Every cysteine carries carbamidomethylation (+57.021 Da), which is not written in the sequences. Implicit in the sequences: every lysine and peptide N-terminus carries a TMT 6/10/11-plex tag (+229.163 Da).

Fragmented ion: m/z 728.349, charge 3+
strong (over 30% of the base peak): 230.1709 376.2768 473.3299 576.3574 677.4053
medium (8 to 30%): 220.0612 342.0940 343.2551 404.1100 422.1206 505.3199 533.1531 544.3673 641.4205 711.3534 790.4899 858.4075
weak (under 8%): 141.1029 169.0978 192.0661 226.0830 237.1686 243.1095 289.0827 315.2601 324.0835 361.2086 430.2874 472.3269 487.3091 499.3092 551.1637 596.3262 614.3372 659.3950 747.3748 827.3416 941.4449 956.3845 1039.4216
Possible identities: {"LSS(+79.97)DDETEGGQNPAPK": "90%"}
PTMs: phosphorylation on S3 | Chemical formula: C82[13C]8H146N21[15N]2O37P | Share of listed intensity explained: 56% | Cleavages seen: 8 of 15 | Protein: DNA excision repair protein ERCC-5 (Ercc5, P35689) | Residues: 570-585
Explained peaks: y1 at 376.2768; y2 at 473.3299; y2^2 at 237.1686; y3 at 544.3673; y4 at 641.4205; y10^2 at 614.3372; b1 at 343.2551; b2 at 430.2874; b5 at 827.3416; b6 at 956.3845; b3-H3PO4 at 499.3092; b6-H3PO4 at 858.4075; b7-H2O at 1039.4216; a1 at 315.2601; PA-CO internal at 141.1029; PA internal at 169.0978; QN internal at 243.1095; cleaved tag at 230.1709

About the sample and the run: Sampled organism(s): Mus musculus. Sample conditions: strain: C57BL/6J; material: pancreatic islets.